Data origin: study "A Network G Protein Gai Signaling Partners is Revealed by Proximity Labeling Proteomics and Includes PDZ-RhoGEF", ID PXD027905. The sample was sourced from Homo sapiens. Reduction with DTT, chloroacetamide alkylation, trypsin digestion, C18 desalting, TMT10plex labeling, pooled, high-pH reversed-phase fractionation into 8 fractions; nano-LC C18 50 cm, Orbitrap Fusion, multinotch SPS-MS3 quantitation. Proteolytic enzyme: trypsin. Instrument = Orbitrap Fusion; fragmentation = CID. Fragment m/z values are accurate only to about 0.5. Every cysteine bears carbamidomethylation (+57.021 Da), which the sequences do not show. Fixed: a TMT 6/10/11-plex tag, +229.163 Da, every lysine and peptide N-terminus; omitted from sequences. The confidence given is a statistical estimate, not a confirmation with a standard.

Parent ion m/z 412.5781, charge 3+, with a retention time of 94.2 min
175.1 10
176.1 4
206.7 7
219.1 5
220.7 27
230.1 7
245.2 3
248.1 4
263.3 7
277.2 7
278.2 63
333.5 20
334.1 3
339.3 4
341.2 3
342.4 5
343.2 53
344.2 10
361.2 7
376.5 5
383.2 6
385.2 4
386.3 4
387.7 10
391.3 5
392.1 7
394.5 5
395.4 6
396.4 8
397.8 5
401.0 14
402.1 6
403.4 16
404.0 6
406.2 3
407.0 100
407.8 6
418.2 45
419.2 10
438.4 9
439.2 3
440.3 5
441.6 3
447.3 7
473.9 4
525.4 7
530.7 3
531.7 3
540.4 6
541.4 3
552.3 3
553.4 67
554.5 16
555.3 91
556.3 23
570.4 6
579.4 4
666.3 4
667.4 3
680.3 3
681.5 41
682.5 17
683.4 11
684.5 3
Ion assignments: 175.1 [y1]; 361.2 [y2]; 418.2 [y3]; 555.3 [y4]; 278.2 [y4²⁺]; 447.3 [y7²⁺]; 343.2 [b1]; 440.3 [b2]; 220.7 [b2²⁺]; 553.4 [b3]; 681.5 [b4]; 438.4 [b6²⁺]; 525.4 [a3]; 419.2 [y3+i]; 554.5 [b3+i]; 556.3 [y4+i]; 682.5 [b4+i]
Rank 1: LPLQHGWR
Probability: 99%
Mods: only the fixed ones
Intensity explained: 58%
Cleavages seen: 7 of 7
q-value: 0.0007
Protein: Bromodomain adjacent to zinc finger domain protein 2A (BAZ2A, Q9UIF9)
Neutral mass: 1234.712 Da